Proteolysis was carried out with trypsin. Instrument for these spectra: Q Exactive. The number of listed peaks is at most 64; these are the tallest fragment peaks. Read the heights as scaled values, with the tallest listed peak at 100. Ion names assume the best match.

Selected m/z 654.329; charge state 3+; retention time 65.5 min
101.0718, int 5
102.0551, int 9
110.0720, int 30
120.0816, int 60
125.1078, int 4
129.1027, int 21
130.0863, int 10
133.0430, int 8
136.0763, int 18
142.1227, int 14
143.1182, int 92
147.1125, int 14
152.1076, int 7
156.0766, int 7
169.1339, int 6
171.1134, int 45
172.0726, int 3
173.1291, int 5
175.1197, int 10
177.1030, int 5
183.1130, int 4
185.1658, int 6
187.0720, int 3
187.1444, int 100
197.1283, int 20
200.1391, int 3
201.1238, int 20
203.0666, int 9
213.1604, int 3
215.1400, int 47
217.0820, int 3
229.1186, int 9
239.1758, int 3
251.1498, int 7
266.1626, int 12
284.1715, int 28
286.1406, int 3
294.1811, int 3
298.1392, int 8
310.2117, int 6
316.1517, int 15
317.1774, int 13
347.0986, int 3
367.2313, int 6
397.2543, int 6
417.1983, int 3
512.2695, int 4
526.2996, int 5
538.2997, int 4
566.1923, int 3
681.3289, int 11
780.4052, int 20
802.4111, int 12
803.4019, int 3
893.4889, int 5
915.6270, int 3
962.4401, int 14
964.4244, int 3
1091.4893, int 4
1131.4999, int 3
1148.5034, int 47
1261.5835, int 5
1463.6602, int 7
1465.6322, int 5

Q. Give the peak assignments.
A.
mz,ion
147.1125,y1
284.1715,y2
397.2543,y3
526.2996,y4
802.4111,y6
962.4401,y7
1091.4893,y8
1148.5034,y9
1261.5835,y10
1463.6602,y12
171.1134,b2
129.1027,y1-H2O
130.0863,y1-NH3
266.1626,y2-H2O
367.2313,b4-H2O
143.1182,a2
173.1291,int(IS-CO)
183.1130,int(IS-H2O)
185.1658,int(VL-CO)
187.0720,int(GE)
187.1444,int(LT-CO)
197.1283,int(LT-H2O)
201.1238,int(IS)
203.0666,int(SD)
213.1604,int(VL)
215.1400,int(LT)
229.1186,int(DL)
251.1498,int(LH)
286.1406,int(DLG)
298.1392,int(ISD-H2O)
316.1517,int(ISD)
417.1983,int(TISD)
566.1923,int(EC(+57.02)FE)
102.0551,immonium E
110.0720,immonium H
120.0816,immonium F
133.0430,immonium C(cam)

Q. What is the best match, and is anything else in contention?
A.
#1 AVLTISDLGEC(+57.02)FEELHK 99%

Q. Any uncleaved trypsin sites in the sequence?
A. No missed sites.